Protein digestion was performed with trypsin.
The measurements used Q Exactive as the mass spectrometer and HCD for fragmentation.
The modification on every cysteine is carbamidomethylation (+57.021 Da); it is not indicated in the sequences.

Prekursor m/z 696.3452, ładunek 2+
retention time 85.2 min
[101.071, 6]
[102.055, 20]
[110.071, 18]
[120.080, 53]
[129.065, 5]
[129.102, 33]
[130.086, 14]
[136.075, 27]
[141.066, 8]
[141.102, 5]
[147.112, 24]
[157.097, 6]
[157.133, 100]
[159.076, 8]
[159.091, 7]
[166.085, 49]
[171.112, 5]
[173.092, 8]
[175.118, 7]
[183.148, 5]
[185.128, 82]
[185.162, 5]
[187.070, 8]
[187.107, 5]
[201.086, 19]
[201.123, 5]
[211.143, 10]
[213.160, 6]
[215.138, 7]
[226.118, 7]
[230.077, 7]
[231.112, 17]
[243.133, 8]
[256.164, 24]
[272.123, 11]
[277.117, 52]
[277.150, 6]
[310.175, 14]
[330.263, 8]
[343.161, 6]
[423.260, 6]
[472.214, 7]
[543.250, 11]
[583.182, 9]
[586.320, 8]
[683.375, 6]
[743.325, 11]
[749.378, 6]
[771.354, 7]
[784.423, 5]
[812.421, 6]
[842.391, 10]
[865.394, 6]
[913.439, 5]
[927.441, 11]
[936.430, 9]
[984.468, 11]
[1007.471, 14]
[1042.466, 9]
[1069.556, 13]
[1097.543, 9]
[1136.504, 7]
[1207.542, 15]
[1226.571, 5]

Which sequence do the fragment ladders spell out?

The neutral mass calculated from the precursor m/z 696.3452 and charge 2+ is 1390.676 Da.

The y ions, taken from the C-terminus, build up from water plus a proton (19.018):
y1 166.085: +147.067 = F
y? 865.394: +699.309 = an unassigned stretch
y? 936.430: +71.036 = A
y? 1007.471: +71.041 = A
y? 1136.504: +129.033 = E
y? 1207.542: +71.038 = A
The whole peptide (MH+) lies 184.14 above the last y ion, matching a gap that fits A + L/I (order open)

Stepping through the b ions from the N-terminus, beginning from a proton (1.007):
b2 185.128: +184.121 = a gap that fits A + L/I (order open)
b3 256.164: +71.036 = A
b? 683.375: +427.211 = an unassigned stretch
b? 812.421: +129.046 = E
b? 927.441: +115.020 = a gap consistent with D
b? 984.468: +57.027 = G
b? 1097.543: +113.075 = L/I
b? 1226.571: +129.028 = E
Difference between MH+ less water and the last b ion: 147.10 = F

The complement of y 865.394 lies 156.08 from b 683.375: R

Together the steps give {184.121}AEAARE{115.020}GLEF, with each open stretch written as its mass. L stands for leucine or isoleucine, which have the same mass.

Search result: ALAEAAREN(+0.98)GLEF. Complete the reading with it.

AL weighs 184.121, for the gap of 184.121.
N(+0.98) weighs 115.027, for the gap of 115.020.
The peptide's calculated mass is 1390.673 Da.

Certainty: 99%
Ion assignments: 102.055 imm(E) | 120.080 imm(F) | 157.133 a(2)+ | 166.085 y(1)+ | 171.112 internal-GL | 173.092 internal-AE-CO | 185.128 b(2)+ | 201.086 internal-AE | 215.138 internal-LE-CO | 243.133 internal-LE | 256.164 b(3)+ | 272.123 internal-AEA | 277.117 y(2)-H2O+ | 683.375 b(7)+ | 784.423 a(8)+ | 812.421 b(8)+ | 865.394 y(7)+ | 927.441 b(9)+ | 936.430 y(8)+ | 984.468 b(10)+ | 1007.471 y(9)+ | 1069.556 a(11)+ | 1097.543 b(11)+ | 1136.504 y(10)+ | 1207.542 y(11)+ | 1226.571 b(12)+